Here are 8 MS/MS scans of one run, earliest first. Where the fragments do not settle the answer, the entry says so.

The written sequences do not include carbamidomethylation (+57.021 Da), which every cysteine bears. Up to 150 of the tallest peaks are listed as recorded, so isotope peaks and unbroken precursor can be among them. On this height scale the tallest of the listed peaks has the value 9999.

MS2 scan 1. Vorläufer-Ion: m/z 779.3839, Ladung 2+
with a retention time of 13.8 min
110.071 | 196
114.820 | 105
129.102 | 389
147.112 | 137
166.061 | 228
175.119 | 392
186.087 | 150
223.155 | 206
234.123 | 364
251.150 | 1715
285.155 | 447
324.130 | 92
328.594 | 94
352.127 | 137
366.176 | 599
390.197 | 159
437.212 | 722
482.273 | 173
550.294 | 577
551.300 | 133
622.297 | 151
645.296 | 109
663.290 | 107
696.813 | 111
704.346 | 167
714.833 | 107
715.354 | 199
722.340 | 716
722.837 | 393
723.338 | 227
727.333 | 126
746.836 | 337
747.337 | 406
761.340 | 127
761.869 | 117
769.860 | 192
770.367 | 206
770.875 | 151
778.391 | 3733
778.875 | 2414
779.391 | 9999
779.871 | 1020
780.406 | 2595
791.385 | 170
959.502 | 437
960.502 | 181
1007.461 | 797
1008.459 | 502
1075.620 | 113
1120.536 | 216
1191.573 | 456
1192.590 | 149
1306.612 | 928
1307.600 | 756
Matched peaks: 110.07 Imm-H | 129.10 y1-H2O | 147.11 y1 | 223.16 a2 | 251.15 b2 | 324.13 int(HDA) | 366.18 b3 | 390.20 y3 | 437.21 b4 | 550.29 b5 | 551.30 b5 isotope | 645.30 y12-NH3^2 | 696.81 b13-H2O^2 | 704.35 y6 | 722.34 y13^2 | 722.84 y13^2 isotope | 723.34 y13^2 2nd isotope | 770.37 prec-NH3^2 | 770.88 prec-NH3^2 isotope | 778.88 prec^2 | 791.39 y7 | 1007.46 y9 | 1008.46 y9 isotope | 1120.54 y10 | 1191.57 y11 | 1306.61 y12
Likeliest peptide: LHDAISESAKDNEK isolated at M+1, confident
Calculated mass: 1555.7478 Da

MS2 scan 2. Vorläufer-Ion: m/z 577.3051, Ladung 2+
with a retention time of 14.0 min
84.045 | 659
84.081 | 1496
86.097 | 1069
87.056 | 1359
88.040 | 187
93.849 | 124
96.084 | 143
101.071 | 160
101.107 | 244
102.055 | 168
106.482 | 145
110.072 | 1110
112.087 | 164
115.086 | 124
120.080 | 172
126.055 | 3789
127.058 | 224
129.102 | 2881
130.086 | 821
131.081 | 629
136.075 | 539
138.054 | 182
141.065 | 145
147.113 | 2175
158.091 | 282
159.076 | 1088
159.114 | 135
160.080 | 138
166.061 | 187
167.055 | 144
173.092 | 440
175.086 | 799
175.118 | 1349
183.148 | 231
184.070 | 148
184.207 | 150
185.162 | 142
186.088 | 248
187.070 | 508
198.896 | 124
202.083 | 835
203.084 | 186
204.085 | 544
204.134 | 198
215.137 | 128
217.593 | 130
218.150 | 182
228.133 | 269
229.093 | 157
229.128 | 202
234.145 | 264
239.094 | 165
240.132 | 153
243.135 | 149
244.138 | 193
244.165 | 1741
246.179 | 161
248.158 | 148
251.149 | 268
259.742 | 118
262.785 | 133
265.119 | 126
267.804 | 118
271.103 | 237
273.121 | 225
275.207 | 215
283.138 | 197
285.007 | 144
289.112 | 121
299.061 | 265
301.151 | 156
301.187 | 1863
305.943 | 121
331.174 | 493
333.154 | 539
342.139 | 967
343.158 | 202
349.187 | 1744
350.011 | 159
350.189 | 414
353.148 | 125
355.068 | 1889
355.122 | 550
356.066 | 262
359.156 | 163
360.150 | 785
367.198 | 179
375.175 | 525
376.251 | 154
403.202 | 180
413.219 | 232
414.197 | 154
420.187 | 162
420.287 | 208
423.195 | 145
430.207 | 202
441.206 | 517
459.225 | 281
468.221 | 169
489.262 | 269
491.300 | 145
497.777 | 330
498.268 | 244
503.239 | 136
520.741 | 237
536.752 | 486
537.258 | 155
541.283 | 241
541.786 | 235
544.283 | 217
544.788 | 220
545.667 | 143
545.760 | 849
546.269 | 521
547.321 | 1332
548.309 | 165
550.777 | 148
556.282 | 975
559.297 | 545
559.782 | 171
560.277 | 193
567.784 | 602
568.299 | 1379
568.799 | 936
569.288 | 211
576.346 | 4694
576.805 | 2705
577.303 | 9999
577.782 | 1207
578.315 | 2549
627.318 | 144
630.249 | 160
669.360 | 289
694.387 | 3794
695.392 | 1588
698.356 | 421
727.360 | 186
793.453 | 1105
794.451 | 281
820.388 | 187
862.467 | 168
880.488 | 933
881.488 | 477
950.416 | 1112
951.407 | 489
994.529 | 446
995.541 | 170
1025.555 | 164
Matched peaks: 84.08 Imm-K-NH3 | 87.06 Imm-N | 101.11 Imm-K | 120.08 Imm-F | 129.10 y1-H2O | 130.09 y1-NH3 | 131.08 a2 | 141.07 b2-H2O | 147.11 y1 | 159.08 b2 | 160.08 b2 isotope | 271.10 int(SNS-H2O) | 273.12 b3 | 275.21 y2 | 283.14 int(NSV-H2O) | 289.11 int(SNS) | 301.15 int(NSV) | 342.14 b4-H2O | 360.15 b4 | 376.25 y3 | 420.19 int(FGNT) | 441.21 b5-H2O | 459.23 b5 | 489.26 y9-NH3^2 | 541.28 y10^2 | 541.79 y10^2 isotope | 547.32 y5 | 576.81 prec^2 | 577.30 prec^2 isotope | 694.39 y6 | 695.39 y6 isotope | 793.45 y7 | 794.45 y7 isotope | 862.47 y8-H2O | 880.49 y8 | 881.49 y8 isotope | 994.53 y9 | 995.54 y9 isotope
Likeliest peptide: ASNSVFGNTKK isolated at M+1, confident
Calculated mass: 1151.5935 Da

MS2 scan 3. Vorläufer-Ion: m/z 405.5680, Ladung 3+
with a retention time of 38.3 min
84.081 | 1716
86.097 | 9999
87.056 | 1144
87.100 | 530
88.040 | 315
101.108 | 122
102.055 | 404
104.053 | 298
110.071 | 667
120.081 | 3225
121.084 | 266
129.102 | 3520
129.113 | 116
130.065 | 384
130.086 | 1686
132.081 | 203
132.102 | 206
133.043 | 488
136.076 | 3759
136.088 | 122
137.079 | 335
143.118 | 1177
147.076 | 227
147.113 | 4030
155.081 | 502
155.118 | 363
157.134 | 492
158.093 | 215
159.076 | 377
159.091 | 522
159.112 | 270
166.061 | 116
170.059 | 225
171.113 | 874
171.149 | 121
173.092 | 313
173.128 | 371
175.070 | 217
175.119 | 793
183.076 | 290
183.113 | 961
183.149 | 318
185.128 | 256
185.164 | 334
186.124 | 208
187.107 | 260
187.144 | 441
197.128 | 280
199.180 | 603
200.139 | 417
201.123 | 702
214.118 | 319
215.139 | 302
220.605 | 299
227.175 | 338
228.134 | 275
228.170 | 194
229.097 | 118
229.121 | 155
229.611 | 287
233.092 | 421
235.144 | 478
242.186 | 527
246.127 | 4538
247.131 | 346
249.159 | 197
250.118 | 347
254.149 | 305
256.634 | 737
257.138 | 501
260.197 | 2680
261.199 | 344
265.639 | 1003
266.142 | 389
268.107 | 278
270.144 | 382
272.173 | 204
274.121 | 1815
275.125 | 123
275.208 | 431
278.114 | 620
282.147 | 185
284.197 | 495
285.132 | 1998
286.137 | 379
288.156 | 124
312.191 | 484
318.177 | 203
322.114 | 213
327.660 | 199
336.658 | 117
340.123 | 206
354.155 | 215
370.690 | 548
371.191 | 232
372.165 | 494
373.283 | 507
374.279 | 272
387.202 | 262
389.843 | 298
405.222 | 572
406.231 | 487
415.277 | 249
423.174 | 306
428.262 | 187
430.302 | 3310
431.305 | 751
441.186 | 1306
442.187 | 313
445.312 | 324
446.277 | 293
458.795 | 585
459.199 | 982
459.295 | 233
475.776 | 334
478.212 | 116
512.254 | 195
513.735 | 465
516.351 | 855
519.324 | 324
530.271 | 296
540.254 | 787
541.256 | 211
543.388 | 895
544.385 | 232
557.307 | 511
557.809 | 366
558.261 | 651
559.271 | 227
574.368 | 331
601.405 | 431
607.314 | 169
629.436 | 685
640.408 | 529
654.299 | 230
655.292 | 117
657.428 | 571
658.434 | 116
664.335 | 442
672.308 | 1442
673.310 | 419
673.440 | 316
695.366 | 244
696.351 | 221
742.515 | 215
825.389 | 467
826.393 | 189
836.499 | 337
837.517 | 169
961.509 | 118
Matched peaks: 84.08 Imm-K-NH3 | 86.10 Imm-L/I | 87.06 Imm-N | 87.10 Imm-L/I isotope | 101.11 Imm-K | 129.10 y1-H2O | 130.09 y1-NH3 | 136.08 Imm-Y | 137.08 Imm-Y isotope | 147.11 y1 | 159.09 Imm-W | 235.14 a2 | 242.19 y2-H2O | 260.20 y2 | 261.20 y2 isotope | 428.26 y3-H2O | 446.28 y3 | 475.78 y7^2 | 557.31 y8^2 | 557.81 y8^2 isotope | 574.37 y4 | 673.44 y5 | 836.50 y6
Likeliest peptide: VYNYVKWIK isolated at M+2, confident
Calculated mass: 1211.6703 Da

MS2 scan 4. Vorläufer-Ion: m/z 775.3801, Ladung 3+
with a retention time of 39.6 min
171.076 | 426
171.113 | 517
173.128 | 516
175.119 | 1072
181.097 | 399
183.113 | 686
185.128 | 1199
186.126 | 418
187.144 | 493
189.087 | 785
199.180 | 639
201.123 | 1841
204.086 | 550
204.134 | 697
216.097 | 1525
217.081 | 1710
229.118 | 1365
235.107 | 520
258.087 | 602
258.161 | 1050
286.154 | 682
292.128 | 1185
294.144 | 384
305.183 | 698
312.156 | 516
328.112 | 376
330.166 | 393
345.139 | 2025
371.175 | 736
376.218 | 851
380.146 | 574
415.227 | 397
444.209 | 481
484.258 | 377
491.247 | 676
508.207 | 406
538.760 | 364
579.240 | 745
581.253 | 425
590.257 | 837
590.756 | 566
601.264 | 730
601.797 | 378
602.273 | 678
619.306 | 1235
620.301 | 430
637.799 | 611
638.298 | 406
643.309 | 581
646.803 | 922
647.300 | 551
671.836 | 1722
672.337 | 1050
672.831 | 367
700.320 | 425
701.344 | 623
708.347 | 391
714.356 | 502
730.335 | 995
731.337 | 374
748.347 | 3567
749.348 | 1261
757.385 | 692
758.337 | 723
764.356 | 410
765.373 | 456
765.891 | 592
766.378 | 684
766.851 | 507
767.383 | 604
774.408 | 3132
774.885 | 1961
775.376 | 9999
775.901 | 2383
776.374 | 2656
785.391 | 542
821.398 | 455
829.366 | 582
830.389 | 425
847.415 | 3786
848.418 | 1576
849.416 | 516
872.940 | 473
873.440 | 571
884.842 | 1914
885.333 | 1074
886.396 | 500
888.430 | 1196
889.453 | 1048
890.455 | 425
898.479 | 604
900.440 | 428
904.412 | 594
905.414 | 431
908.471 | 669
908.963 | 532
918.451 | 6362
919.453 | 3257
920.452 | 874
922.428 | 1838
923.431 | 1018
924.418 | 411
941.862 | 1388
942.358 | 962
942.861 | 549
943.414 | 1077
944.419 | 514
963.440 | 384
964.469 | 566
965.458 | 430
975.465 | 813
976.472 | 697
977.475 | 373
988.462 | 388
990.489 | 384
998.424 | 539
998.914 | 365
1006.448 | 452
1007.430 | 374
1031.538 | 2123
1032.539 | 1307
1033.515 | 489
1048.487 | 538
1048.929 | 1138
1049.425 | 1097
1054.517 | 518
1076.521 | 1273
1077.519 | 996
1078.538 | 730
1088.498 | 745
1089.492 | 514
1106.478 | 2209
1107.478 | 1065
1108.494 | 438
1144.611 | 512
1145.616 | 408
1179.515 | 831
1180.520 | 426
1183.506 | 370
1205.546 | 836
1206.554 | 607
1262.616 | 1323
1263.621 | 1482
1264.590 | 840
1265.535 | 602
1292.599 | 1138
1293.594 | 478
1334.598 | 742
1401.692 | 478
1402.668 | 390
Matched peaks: 171.11 int(AV) | 185.13 int(IA) | 189.09 a2 | 201.12 int(VE-CO) | 204.13 y2 | 217.08 b2 | 229.12 int(VE) | 292.13 int(YQ) | 305.18 y3 | 345.14 int(DATG) | 371.18 int(PCL) | 376.22 y4 | 380.15 b3 | 484.26 int(PCLI) | 491.25 y5 | 508.21 b4 | 579.24 b5 | 581.25 b11-H2O^2 | 590.26 b11^2 | 590.76 b11^2 isotope | 619.31 y6 | 637.80 b12-H2O^2 | 638.30 b12-H2O^2 isotope | 646.80 b12^2 | 647.30 b12^2 isotope | 701.34 y13^2 | 730.34 y7-H2O | 731.34 y7-H2O isotope | 748.35 y7 | 749.35 y7 isotope | 764.36 b7 | 830.39 y8-NH3 | 847.42 y8 | 848.42 y8 isotope | 849.42 y8 2nd isotope | 872.94 y17^2 | 873.44 y17^2 isotope | 900.44 y9-H2O | 904.41 b9-H2O | 905.41 b9-H2O isotope | 908.47 y18^2 | 918.45 y9 | 919.45 y9 isotope | 920.45 y9 2nd isotope | 922.43 b9 | 923.43 b9 isotope | 965.46 b18-H2O^2 | 1031.54 y10 | 1032.54 y10 isotope | 1144.61 y11 | 1145.62 y11 isotope | 1179.52 b11 | 1180.52 b11 isotope | 1292.60 b12 | 1293.59 b12 isotope | 1401.69 y13
Likeliest peptide: SEYQAGKGTPCLIAVEQDATGK isolated at M+1, confident
Calculated mass: 2322.1162 Da

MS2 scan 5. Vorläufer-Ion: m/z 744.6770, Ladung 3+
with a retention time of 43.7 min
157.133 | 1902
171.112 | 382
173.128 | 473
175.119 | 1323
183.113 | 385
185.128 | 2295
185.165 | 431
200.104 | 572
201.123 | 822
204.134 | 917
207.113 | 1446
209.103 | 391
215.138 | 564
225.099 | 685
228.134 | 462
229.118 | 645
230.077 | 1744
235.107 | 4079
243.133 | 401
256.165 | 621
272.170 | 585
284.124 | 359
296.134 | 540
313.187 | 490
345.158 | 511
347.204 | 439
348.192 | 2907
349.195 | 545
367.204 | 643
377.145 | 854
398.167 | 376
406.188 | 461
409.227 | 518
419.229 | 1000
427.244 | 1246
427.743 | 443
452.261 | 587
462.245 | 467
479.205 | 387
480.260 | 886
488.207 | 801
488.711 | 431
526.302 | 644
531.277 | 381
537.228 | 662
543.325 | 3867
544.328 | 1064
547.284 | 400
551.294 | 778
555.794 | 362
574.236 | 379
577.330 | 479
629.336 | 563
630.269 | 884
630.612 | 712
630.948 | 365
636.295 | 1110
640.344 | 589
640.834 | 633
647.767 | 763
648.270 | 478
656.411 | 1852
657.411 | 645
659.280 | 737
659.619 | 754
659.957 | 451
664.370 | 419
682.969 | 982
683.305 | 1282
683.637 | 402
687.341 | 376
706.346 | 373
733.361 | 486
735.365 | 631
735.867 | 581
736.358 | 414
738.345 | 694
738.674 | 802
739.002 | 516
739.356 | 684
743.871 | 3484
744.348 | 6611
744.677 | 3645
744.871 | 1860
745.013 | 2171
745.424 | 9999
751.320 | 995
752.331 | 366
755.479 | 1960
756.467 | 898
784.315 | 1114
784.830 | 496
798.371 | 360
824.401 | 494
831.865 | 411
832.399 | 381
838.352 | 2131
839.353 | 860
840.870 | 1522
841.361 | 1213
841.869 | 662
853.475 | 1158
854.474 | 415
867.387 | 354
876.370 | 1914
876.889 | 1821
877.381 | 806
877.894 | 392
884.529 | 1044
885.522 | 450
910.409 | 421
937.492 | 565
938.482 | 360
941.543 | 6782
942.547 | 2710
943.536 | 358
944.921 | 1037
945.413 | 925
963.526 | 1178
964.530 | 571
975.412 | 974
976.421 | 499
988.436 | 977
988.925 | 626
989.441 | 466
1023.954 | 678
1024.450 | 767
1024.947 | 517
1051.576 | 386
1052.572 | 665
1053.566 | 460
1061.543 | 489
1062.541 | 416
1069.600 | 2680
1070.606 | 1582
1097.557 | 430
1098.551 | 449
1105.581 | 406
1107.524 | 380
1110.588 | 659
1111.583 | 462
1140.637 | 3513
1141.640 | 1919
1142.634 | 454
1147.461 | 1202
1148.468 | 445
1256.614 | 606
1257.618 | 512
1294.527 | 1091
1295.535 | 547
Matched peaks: 157.13 a2 | 175.12 y1 | 185.13 b2 | 256.17 b3 | 296.13 int(ASH) | 345.16 int(ALC) | 406.19 y3 | 452.26 a5 | 462.25 b5-H2O | 479.21 y8-H2O^2 | 480.26 b5 | 488.21 y8^2 | 488.71 y8^2 isotope | 537.23 y4 | 551.29 b6 | 574.24 y10^2 | 636.30 y5 | 647.77 y11^2 | 648.27 y11^2 isotope | 664.37 b7 | 682.97 y18^3 | 683.31 y18^3 isotope | 683.64 y18^3 2nd isotope | 738.35 prec-H2O^3 | 738.67 prec-H2O^3 isotope | 739.00 prec-H2O^3 2nd isotope | 744.35 prec^3 | 744.68 prec^3 isotope | 745.01 prec^3 2nd isotope | 751.32 y6 | 784.32 y13^2 | 798.37 b15^2 | 824.40 b8 | 831.87 y14-H2O^2 | 838.35 y7 | 839.35 y7 isotope | 840.87 y14^2 | 867.39 y15-H2O^2 | 937.49 b9 | 944.92 y16^2 | 975.41 y8 | 976.42 y8 isotope | 988.44 y17^2 | 1023.95 y18^2 | 1024.45 y18^2 isotope | 1024.95 y18^2 2nd isotope | 1147.46 y10 | 1148.47 y10 isotope | 1256.61 b12 | 1257.62 b12 isotope | 1294.53 y11 | 1295.54 y11 isotope
Likeliest peptide: ALASHALCIFGDHSDVMACR isolated at M+1, confident
Calculated mass: 2230.0082 Da

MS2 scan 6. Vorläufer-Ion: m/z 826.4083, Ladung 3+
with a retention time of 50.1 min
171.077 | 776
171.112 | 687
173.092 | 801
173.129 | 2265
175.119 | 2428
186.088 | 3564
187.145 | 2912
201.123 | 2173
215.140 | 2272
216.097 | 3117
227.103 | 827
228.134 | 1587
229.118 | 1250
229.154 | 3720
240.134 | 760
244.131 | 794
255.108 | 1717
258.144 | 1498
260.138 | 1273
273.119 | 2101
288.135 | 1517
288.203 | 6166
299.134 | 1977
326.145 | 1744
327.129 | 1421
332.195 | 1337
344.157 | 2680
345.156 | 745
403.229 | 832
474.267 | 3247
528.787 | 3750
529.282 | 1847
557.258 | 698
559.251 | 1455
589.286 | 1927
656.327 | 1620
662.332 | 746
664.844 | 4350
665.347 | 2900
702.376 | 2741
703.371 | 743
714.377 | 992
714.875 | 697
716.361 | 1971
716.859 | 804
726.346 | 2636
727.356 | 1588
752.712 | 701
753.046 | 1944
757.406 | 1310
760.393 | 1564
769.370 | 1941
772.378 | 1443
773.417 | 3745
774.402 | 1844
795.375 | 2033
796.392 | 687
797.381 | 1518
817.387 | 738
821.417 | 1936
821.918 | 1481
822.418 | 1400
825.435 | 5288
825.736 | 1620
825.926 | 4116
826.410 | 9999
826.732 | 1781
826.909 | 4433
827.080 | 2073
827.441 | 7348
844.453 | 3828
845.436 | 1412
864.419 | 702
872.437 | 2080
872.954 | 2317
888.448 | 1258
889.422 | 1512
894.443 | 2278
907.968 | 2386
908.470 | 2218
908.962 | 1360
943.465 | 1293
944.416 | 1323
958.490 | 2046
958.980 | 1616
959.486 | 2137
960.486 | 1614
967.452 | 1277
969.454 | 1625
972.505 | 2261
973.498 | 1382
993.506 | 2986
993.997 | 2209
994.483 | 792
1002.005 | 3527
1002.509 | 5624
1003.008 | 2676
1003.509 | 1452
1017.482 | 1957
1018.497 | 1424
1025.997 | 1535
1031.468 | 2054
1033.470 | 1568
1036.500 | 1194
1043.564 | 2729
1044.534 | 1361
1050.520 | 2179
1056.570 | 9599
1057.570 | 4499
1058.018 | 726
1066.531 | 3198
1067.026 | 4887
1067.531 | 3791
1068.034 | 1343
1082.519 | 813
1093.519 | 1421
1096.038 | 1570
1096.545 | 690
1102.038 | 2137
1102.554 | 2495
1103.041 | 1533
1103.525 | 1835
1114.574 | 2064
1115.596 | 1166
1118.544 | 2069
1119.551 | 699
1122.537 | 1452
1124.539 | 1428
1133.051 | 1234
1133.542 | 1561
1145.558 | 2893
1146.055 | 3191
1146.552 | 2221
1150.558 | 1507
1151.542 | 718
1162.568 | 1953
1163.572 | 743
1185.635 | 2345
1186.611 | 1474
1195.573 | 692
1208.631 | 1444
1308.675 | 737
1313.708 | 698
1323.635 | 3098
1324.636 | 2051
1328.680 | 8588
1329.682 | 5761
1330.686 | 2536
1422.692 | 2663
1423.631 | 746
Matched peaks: 175.12 y1 | 216.10 b2 | 326.15 b3-H2O | 327.13 b3-NH3 | 344.16 b3 | 345.16 int(TGW) | 656.33 y12-NH3^2 | 664.84 y12^2 | 665.35 y12^2 isotope | 703.37 y6 | 714.38 y13^2 | 714.88 y13^2 isotope | 760.39 y7 | 821.42 y15^2 | 821.92 y15^2 isotope | 822.42 y15^2 2nd isotope | 888.45 y8 | 993.51 y18^2 | 1031.47 b9-H2O | 1058.02 y19-H2O^2 | 1067.03 y19^2 | 1067.53 y19^2 isotope | 1068.03 y19^2 2nd isotope | 1118.54 y10 | 1119.55 y10 isotope | 1122.54 y20-NH3^2 | 1151.54 b21^2 | 1328.68 y12 | 1329.68 y12 isotope | 1330.69 y12 2nd isotope
Likeliest peptide: TNQFTGWVDVPLTEQGEAEAKR isolated at M+1, confident
Calculated mass: 2475.2030 Da

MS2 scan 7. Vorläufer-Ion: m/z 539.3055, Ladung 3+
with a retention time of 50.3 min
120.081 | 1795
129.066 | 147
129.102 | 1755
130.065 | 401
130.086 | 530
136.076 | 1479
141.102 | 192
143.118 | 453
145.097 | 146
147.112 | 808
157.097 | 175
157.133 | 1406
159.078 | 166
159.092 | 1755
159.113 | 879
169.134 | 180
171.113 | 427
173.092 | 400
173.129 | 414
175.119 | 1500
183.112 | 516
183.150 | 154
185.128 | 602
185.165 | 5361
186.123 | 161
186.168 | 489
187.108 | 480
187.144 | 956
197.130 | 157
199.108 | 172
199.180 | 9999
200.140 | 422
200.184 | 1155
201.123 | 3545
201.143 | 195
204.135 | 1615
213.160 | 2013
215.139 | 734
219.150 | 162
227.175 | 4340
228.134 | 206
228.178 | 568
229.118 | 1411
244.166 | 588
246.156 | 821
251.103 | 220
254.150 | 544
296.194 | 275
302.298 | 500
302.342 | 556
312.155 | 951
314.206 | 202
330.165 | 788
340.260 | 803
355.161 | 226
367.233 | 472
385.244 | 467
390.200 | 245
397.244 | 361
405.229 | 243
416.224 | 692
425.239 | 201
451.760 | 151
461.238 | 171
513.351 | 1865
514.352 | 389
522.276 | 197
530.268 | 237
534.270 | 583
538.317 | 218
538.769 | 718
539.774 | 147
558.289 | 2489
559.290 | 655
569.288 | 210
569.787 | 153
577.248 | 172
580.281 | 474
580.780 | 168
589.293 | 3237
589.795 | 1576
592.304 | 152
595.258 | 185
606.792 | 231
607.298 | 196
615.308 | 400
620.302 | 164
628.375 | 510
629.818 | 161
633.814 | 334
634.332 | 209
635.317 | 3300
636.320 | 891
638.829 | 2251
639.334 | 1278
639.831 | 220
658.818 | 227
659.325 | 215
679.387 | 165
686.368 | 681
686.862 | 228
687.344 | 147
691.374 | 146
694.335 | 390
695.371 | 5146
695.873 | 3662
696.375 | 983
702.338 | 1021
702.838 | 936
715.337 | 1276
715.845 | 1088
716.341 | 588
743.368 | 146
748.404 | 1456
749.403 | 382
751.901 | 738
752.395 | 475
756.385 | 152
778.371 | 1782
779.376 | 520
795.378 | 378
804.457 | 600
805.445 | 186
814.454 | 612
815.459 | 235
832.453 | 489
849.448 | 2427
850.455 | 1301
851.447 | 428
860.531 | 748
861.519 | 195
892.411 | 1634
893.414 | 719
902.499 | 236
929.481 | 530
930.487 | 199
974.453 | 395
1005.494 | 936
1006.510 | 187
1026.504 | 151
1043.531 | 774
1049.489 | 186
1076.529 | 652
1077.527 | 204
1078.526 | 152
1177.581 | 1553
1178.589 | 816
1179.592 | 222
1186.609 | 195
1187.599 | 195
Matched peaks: nothing assigned
Likeliest peptide: unidentified

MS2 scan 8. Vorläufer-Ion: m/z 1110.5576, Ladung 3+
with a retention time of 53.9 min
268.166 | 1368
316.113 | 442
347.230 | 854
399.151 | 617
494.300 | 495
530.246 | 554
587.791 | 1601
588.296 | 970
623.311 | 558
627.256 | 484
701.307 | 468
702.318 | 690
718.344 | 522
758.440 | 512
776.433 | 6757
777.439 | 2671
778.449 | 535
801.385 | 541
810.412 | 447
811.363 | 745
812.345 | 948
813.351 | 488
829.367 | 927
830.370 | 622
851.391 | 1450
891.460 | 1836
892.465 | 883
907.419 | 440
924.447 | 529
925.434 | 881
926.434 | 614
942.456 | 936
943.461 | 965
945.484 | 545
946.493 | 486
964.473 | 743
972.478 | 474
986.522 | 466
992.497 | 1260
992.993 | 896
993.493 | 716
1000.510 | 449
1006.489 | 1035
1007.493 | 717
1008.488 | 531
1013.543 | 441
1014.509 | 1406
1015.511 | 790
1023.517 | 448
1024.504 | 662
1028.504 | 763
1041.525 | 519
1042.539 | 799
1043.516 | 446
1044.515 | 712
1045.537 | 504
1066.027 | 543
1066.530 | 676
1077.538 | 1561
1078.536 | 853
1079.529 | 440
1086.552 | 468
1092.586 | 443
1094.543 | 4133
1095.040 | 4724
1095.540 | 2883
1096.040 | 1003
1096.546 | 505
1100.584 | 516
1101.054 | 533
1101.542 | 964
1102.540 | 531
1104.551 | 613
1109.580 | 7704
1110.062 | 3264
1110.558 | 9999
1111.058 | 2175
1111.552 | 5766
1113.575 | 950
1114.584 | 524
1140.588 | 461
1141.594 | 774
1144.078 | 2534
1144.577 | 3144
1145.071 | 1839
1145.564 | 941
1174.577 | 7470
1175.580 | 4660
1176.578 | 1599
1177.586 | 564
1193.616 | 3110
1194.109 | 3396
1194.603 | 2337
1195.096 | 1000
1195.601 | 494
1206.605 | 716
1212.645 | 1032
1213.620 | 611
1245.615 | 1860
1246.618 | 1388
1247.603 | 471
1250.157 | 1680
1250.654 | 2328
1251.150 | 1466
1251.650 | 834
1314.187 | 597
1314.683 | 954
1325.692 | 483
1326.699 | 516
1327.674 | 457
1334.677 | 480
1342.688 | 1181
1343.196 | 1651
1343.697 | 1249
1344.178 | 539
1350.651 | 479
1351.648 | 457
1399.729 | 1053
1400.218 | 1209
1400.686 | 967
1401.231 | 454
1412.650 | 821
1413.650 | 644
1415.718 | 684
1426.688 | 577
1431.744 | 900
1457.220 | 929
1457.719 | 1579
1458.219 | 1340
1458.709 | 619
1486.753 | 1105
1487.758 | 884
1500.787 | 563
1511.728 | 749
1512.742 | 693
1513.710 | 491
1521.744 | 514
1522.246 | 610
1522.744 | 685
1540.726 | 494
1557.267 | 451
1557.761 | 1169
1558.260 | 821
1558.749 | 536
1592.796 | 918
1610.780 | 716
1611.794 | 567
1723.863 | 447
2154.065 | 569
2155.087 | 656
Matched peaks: 268.17 b3-H2O | 316.11 int(AED) | 347.23 y3 | 399.15 int(PADD) | 494.30 y4 | 530.25 b5 | 587.79 y11^2 | 588.30 y11^2 isotope | 623.31 y12^2 | 627.26 b6-NH3 | 701.31 b7 | 776.43 y7 | 777.44 y7 isotope | 778.45 y7 2nd isotope | 801.39 y16^2 | 811.36 b8-H2O | 812.35 b8-NH3 | 813.35 b8-NH3 isotope | 829.37 b8 | 830.37 b8 isotope | 891.46 y8 | 892.47 y8 isotope | 924.45 b9-H2O | 925.43 b9-NH3 | 926.43 b9-NH3 isotope | 942.46 b9 | 943.46 b9 isotope | 992.50 y19^2 | 992.99 y19^2 isotope | 993.49 y19^2 2nd isotope | 1006.49 y9 | 1007.49 y9 isotope | 1008.49 y9 2nd isotope | 1023.52 b10-H2O | 1024.50 b10-NH3 | 1041.53 b10 | 1066.03 y20^2 | 1066.53 y20^2 isotope | 1077.54 y10 | 1078.54 y10 isotope | 1094.54 y21^2 | 1095.04 y21^2 isotope | 1095.54 y21^2 2nd isotope | 1096.04 y21^2 3rd isotope | 1140.59 b11 | 1141.59 b11 isotope | 1144.08 y22^2 | 1144.58 y22^2 isotope | 1145.07 y22^2 2nd isotope | 1145.56 y22^2 3rd isotope | 1174.58 y11 | 1175.58 y11 isotope | 1176.58 y11 2nd isotope | 1177.59 y11 3rd isotope | 1193.62 y23^2 | 1194.11 y23^2 isotope | 1194.60 y23^2 2nd isotope | 1195.10 y23^2 3rd isotope | 1245.62 y12 | 1246.62 y12 isotope | 1250.16 y24^2 | 1250.65 y24^2 isotope | 1251.15 y24^2 2nd isotope | 1251.65 y24^2 3rd isotope | 1314.19 y25^2 | 1314.68 y25^2 isotope | 1327.67 b13-NH3 | 1342.69 y26^2 | 1343.20 y26^2 isotope | 1343.70 y26^2 2nd isotope | 1399.73 y27^2 | 1415.72 y14 | 1457.22 y28^2 | 1457.72 y28^2 isotope | 1458.22 y28^2 2nd isotope | 1458.71 y28^2 3rd isotope | 1486.75 y15 | 1487.76 y15 isotope | 1500.79 b14 | 1521.74 y29^2 | 1522.25 y29^2 isotope | 1522.74 y29^2 2nd isotope | 1557.27 y30^2 | 1557.76 y30^2 isotope | 1558.26 y30^2 2nd isotope | 1558.75 y30^2 3rd isotope | 2154.07 b21
Likeliest peptide: LTAEDNGQIVVGFRPEDAGLAPADDPNAFSLK isolated at M+2, confident
Calculated mass: 3326.6419 Da

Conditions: The peptides result from digestion with trypsin.